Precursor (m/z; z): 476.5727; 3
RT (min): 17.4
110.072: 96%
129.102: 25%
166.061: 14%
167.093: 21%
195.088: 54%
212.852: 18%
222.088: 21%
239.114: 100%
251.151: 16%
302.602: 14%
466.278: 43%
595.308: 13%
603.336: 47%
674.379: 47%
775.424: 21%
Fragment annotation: {"y3 +YRK": 466.278, "y4 +H": 603.336, "y5 +A": 674.379, "y6 +T": 775.424, "y10^2": 595.308, "b2 +TH": 239.114, "y1-18": 129.102, "int. HL": 251.151, "imm(H)": 110.072}
Best candidate: THLDDATAHYRK (90%)
PTMs: none | Chemical formula: C61H94N20O20 | Monoisotopic mass: 1426.6953 Da | Precursor mass error: +0.7 ppm | Bonds covered: 5 of 11 | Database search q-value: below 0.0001 | Source protein: Pyruvate dehydrogenase [ubiquinone] (poxB, A0A4Y4B5I4) | Position in protein: 328-339 | Precursor neutral mass: 1426.696 Da | Order not shown by the fragments: T1-H2, L3-A6, Y10-K12

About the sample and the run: Taxon: Microbacterium sp. Sample details: strain: Viu2A. The peptides result from digestion with trypsin. Acquisition was done on Q Exactive HF.